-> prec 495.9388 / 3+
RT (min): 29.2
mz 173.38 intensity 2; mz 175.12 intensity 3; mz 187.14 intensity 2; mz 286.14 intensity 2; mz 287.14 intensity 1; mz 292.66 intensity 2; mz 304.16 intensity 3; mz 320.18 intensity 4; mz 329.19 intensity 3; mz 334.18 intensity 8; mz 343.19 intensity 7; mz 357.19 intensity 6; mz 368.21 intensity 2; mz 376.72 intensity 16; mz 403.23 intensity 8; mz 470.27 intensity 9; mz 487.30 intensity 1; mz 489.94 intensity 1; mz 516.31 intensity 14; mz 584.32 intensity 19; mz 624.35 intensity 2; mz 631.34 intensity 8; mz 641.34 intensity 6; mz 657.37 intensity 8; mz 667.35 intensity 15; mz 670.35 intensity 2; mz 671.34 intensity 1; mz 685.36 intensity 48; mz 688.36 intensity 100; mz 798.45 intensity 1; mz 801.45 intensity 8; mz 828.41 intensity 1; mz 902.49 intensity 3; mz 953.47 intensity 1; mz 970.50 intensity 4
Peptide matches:
1. RAQ[Deamidated]INTIGDLVER (confidence 98%)
Modified residues: deamidation on Q3 | Elemental formula: C62H108N20O22 | Calculated monoisotopic mass: 1484.7947 Da | Precursor error: -0.1 ppm | Species: Ferrimicrobium acidiphilum | Observed mass: 1484.795 Da
Assigned peaks: 175.12 is y1 | 304.16 is y2 | 403.23 is y3 | 516.31 is y4 | 631.34 is y5 | 688.36 is y6 | 801.45 is y7 | 902.49 is y8 | 357.19 is b3 | 470.27 is b4 | 584.32 is b5 | 292.66 is b5++ | 685.36 is b6 | 343.19 is b6++ | 798.45 is b7 | 970.50 is b9 | 287.14 is y2-NH3 | 670.35 is y6-H2O | 667.35 is b6-H2O | 334.18 is b6-H2O++ | 953.47 is b9-NH3 | 657.37 is a6 | 489.94 is parent-H2O+++ | 286.14 is int(IGD)

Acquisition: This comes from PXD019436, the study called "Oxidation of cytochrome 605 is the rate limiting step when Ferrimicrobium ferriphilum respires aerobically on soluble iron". Material from Ferrimicrobium acidiphilum DSM 19497 was analysed. Recorded for this sample: strain: DSM 19497; material: cells. Proteins were cut into peptides with trypsin. Spectra from Orbitrap Fusion, fragmentation method HCD.